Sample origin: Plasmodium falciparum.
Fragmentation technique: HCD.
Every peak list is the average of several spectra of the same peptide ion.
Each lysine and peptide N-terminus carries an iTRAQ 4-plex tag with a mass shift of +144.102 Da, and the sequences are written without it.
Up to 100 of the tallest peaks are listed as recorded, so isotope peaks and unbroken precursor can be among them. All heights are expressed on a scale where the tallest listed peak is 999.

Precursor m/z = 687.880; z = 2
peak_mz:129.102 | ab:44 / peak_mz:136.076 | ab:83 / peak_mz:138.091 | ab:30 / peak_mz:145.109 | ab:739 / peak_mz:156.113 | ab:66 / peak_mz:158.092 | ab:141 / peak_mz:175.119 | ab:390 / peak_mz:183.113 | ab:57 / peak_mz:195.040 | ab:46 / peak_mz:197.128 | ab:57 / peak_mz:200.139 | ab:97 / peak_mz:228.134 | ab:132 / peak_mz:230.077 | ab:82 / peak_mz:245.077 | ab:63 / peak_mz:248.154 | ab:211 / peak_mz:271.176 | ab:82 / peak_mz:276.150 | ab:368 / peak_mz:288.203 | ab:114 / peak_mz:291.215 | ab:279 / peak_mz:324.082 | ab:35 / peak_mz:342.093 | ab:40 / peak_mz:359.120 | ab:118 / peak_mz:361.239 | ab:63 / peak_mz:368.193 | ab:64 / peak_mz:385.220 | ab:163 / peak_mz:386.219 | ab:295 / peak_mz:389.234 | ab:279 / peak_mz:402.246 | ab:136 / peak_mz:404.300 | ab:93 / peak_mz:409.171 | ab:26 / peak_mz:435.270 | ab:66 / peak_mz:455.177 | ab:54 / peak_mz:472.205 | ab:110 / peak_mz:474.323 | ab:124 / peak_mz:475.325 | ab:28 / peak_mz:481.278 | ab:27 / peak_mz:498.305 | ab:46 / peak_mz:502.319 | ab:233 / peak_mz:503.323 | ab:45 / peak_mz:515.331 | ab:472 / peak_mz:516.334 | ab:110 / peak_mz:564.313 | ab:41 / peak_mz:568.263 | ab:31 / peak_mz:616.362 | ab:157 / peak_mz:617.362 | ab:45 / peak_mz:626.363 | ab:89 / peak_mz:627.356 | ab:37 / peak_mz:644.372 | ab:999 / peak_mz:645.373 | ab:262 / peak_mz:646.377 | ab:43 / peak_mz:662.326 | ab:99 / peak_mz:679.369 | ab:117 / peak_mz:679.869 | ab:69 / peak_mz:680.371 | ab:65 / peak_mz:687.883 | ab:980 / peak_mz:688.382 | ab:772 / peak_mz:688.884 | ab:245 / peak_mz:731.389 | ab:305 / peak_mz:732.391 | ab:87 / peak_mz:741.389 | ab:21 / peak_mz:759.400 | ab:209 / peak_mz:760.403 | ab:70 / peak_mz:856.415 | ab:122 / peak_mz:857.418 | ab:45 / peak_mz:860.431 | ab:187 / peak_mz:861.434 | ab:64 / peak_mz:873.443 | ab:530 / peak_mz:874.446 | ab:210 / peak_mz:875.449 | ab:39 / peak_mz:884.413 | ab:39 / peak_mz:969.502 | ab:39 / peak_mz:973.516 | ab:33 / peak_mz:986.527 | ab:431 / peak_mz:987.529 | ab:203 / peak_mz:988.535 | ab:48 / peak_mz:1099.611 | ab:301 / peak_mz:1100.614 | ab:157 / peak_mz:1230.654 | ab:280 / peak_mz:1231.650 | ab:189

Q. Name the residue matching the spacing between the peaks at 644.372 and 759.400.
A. The step is 115.028; aspartate (D) has residue mass 115.027 and matches it.

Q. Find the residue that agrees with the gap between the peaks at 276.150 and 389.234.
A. The two peaks differ by 113.084; this matches leucine or isoleucine (L/I), residue mass 113.084.

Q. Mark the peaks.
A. 145.109 -> tag ion, 158.092 -> y1-NH3+, 175.119 -> y1+, 200.139 -> internal LN-CO, 228.134 -> internal LN, 230.077 -> internal ND, 245.077 -> internal DE, 248.154 -> a1+, 271.176 -> y2-NH3+, 276.150 -> b1+, 288.203 -> y2+, 359.120 -> internal NDE, 361.239 -> a2+, 385.220 -> y3-NH3+, 389.234 -> b2+, 402.246 -> y3+, 472.205 -> internal LNDE, 474.323 -> a3+, 475.325 -> a3+ isotope, 498.305 -> y4-NH3+, 502.319 -> b3+, 503.323 -> b3+ isotope, 515.331 -> y4+, 516.334 -> y4+ isotope, 616.362 -> b4+, 617.362 -> b4+ isotope, 626.363 -> y5-H2O+, 644.372 -> y5+, 645.373 -> y5+ isotope, 646.377 -> y5+ 2nd isotope, 679.369 -> p-NH3++, 679.869 -> p-NH3++ isotope, 680.371 -> p-NH3++ 2nd isotope, 687.883 -> p++, 688.382 -> p++ isotope, 688.884 -> p++ 2nd isotope, 731.389 -> b5+, 732.391 -> b5+ isotope, 741.389 -> y6-H2O+, 759.400 -> y6+, 760.403 -> y6+ isotope, 856.415 -> y7-NH3+, 857.418 -> y7-NH3+ isotope, 860.431 -> b6+, 861.434 -> b6+ isotope, 873.443 -> y7+, 874.446 -> y7+ isotope, 875.449 -> y7+ 2nd isotope, 969.502 -> y8-NH3+, 973.516 -> b7+, 986.527 -> y8+, 987.529 -> y8+ isotope, 988.535 -> y8+ 2nd isotope, 1099.611 -> y9+, 1100.614 -> y9+ isotope

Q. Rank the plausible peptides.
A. {"MLLNDEINLR": "99%"}

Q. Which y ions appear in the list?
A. y1, y2, y3, y4, y5, y6, y7, y8 and y9.

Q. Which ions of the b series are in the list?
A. b1, b2, b3, b4, b5, b6 and b7.